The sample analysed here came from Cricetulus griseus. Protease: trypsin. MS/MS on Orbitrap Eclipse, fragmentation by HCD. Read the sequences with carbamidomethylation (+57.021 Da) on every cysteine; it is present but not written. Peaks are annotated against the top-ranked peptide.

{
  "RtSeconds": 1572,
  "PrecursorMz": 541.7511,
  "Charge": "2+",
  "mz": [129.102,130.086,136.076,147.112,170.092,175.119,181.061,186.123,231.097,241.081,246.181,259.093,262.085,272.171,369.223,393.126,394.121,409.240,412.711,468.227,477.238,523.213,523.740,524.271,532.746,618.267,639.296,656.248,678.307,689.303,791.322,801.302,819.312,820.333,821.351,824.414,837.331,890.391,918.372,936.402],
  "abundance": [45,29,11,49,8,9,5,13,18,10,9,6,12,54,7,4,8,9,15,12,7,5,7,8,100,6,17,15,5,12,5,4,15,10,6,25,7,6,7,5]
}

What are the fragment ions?
129.102 = y1-H2O, 130.086 = y1-NH3, 136.076 = immonium Y, 147.112 = y1, 186.123 = int. GK, 231.097 = a2, 241.081 = b2-H2O, 246.181 = y2, 259.093 = b2, 394.121 = int. DDY, 409.240 = y3, 412.711 = y7²⁺, 468.227 = y8-H2O²⁺, 477.238 = y8²⁺, 524.271 = y4, 532.746 = precursor-H2O²⁺, 639.296 = y5, 656.248 = b6-H2O, 819.312 = b7-H2O, 824.414 = y7, 837.331 = b7, 918.372 = b8-H2O, 936.402 = b8

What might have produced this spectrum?
EEGKDDYVK, 0.99

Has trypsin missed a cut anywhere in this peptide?
Cleavage was missed after K4, for a total of 1.

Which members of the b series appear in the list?
b2, b7 and b8.

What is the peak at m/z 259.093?
m/z 259.093, ion b2, the first 2 residues (EE), charge 1+.

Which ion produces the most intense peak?
Assignment for m/z 532.746: precursor-H2O²⁺, i.e. the whole peptide after loss of water.